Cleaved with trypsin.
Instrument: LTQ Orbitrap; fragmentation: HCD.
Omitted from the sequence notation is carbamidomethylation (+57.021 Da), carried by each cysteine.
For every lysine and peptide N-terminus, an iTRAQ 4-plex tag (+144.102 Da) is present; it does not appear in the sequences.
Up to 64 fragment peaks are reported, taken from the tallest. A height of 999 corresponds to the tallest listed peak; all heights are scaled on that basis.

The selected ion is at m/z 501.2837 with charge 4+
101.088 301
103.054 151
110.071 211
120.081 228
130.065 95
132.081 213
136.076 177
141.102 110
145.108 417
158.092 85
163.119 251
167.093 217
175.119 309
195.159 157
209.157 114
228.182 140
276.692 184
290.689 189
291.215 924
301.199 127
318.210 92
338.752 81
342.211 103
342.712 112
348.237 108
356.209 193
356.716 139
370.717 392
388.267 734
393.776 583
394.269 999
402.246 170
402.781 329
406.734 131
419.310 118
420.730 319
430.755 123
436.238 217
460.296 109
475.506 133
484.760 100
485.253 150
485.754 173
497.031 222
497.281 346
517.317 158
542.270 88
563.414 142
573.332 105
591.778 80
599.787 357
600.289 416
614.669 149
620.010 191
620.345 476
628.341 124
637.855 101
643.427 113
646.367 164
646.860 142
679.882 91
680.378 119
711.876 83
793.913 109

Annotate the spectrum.
291.215 [y1]; 563.414 [y2]; 338.752 [y3 2+]; 402.781 [y4 2+]; 460.296 [y5 2+]; 517.317 [y6 2+]; 646.367 [y8 2+]; 711.876 [y9 2+]; 209.157 [b1 2+]; 290.689 [b2 2+]; 356.209 [b3 2+]; 420.730 [b4 2+]; 485.253 [b5 2+]; 542.270 [b6 2+]; 599.787 [b7 2+]; 394.269 [y4-NH3 2+]; 573.332 [y7-NH3 2+]; 497.031 [prec-NH3 4+]; 136.076 [imm. Y]; 145.108 [cleaved tag]; 485.754 [b5 2+ 13C]; 497.281 [prec-NH3 4+ 13C]; 600.289 [b7 2+ 13C]

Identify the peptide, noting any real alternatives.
{"KYMEENDQLKK": "very strong"}